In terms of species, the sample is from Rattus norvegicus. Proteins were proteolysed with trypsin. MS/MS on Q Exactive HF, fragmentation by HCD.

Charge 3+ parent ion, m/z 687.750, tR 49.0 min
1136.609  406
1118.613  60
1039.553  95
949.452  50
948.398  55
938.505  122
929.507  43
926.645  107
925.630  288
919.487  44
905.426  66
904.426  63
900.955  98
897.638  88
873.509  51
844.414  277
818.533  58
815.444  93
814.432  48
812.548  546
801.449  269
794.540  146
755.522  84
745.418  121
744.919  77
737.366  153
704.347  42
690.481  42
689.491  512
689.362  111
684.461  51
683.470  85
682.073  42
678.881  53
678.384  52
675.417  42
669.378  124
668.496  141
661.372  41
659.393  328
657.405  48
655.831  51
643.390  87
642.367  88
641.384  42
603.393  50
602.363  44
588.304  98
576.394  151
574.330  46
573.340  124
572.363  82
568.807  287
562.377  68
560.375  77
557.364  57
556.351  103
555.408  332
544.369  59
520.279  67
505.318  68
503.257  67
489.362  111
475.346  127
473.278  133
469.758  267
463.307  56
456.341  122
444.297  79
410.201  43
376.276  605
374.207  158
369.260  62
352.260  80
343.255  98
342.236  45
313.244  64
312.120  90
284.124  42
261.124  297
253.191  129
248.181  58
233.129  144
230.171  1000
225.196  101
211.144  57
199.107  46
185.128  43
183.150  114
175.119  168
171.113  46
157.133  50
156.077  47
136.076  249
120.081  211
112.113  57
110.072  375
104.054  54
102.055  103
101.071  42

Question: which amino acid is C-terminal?
R (arginine).

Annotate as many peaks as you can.
102.055: imm(E)
110.072: imm(H)
175.119: y1
230.171: intact tag
343.255: b1
444.297: y4
456.341: b2
469.758: y8^2
520.279: y9^2
555.408: b3
568.807: y10^2
573.340: y5
668.496: b4
682.073: prec-NH3^3
744.919: y14-H2O^2
745.418: y14-H2O^2 iso1
755.522: b5
794.540: b6-H2O
801.449: y7
812.548: b6
897.638: a7
925.630: b7
938.505: y8
1039.553: y9
1136.609: y10

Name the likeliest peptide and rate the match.
[TMT6plex]-LLVISGIPTHLDEAVVR, high

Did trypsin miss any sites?
No missed sites.